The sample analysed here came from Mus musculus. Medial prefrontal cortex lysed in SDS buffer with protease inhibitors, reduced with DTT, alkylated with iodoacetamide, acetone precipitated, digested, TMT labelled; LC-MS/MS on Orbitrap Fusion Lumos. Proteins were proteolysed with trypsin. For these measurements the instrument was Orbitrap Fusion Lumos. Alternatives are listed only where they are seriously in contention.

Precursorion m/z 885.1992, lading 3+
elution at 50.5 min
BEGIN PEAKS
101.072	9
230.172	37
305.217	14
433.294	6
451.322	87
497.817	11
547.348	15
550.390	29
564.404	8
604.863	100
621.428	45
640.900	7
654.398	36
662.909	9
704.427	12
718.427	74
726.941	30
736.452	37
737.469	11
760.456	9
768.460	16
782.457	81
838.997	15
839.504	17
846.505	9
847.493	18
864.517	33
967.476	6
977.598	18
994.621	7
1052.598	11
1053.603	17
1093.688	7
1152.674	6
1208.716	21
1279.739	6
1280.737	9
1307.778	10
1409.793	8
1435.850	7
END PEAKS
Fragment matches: 604.86 b5^2, 451.32 y1, 782.46 b8^2, 718.43 b7^2, 621.43 y3, 736.45 y4, 654.40 b6^2, 864.52 y5, 550.39 y2, 1208.72 b5, 847.49 y5-17, 977.60 y6, 839.50 b9^2 isotope, 839.00 b9^2, 547.35 b4^2, 305.22 whole tag, 497.82 b3^2, 1052.60 b13^2, 1307.78 b6, 101.07 imm Q, 846.51 y5-18, 1435.85 b7, 994.62 b3, 1093.69 b4, 433.29 b2^2
Sequence: (tmtpro)-K(tmtpro)QEVDVQQLIQDAVK(tmtpro) (confident, 99%)
Molecular formula: C99[13C]21H204N24[15N]6O35; Calculated monoisotopic mass: 2652.5632 Da; Precursor error: +4.7 ppm; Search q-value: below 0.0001; Taxon: Mus musculus; Observed mass: 2652.576 Da; Order taken from the database: K1-Q2